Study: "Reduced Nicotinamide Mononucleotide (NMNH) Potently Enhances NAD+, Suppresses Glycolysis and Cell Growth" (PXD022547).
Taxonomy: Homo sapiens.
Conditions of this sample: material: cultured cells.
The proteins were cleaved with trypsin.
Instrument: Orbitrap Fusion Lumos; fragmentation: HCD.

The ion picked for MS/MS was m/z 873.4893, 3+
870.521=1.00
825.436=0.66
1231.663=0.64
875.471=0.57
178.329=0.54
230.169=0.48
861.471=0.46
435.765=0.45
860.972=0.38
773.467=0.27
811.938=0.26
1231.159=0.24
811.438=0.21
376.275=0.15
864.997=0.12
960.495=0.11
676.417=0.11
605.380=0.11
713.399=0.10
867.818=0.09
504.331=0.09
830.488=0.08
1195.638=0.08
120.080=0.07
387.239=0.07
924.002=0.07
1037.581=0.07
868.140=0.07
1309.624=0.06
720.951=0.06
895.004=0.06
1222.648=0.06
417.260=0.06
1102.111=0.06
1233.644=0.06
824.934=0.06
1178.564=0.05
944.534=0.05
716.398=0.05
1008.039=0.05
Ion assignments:
| m/z | ion |
|---|---|
| 376.275 | y1 +K[TMT6plex] |
| 504.331 | y2 +Q |
| 605.380 | y3 +T |
| 676.417 | y4 +A |
| 773.467 | y5 +P |
| 387.239 | y5++ |
| 870.521 | y6 +P |
| 435.765 | y6++ |
| 720.951 | y10++ |
| 417.260 | b3 +FLR |
| 960.495 | b7 |
| 1178.564 | b9 +SM |
| 825.436 | b12++ +GGK[TMT6plex] |
| 867.818 | parent-NH3+++ |
| 120.080 | imm(F) |
| 230.169 | intact tag |
Assignment: FLREWVESMGGK[TMT6plex]VPPATQK[TMT6plex] [firm]
Modifications: a TMT 6/10/11-plex tag on K12 and a TMT 6/10/11-plex tag on K19 | Monoisotopic mass: 2617.4456 Da | Error: +0.2 ppm | Matched intensity: 46% | Bonds covered: 10 of 18 | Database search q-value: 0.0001 | Order not fixed by the main ion series: F1-R3, E4-E7, S8-M9, G10-K12